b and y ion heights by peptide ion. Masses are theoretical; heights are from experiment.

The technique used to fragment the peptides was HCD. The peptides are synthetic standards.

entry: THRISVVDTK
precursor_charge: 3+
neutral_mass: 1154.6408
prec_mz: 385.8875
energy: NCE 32
mz: [147.113, 198.111, 239.114, 248.160, 254.653, 298.169, 347.703, 363.187, 395.215, 397.238, 454.751, 459.274, 462.256, 508.299, 527.804, 561.324, 595.331, 648.356, 694.399, 793.468, 908.495]
abundance: [43, 7, 14, 100, 3, 34, 19, 13, 17, 6, 16, 6, 10, 3, 8, 3, 28, 4, 38, 4, 9]
label: ["y1", "b3^2+", "b2", "y2", "b4^2+", "b5^2+", "b6^2+", "y3", "b3", "b7^2+", "b8^2+", "y8^2+", "y4", "b4", "y9^2+", "y5", "b5", "y6", "b6", "b7", "b8"]

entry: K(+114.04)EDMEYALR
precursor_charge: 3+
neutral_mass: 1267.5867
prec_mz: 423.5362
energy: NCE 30
mz: [175.119, 180.124, 261.655, 288.203, 359.240, 372.188, 487.215, 522.303, 618.255, 651.346, 747.298, 782.387, 897.413, 910.361]
abundance: [31, 2, 7, 29, 76, 11, 37, 100, 23, 30, 16, 3, 1, 2]
label: ["y1", "y3^2+", "y4^2+", "y2", "y3", "b2", "b3", "y4", "b4", "y5", "b5", "y6", "y7", "b6"]

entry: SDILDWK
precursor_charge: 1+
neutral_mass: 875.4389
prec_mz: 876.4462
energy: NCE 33
mz: [147.113, 203.066, 316.150, 333.192, 429.234, 448.219, 544.261, 561.303, 674.387, 730.341]
abundance: [15, 7, 64, 100, 15, 39, 23, 19, 17, 6]
label: ["y1", "b2", "b3", "y2", "b4", "y3", "b5", "y4", "y5", "b6"]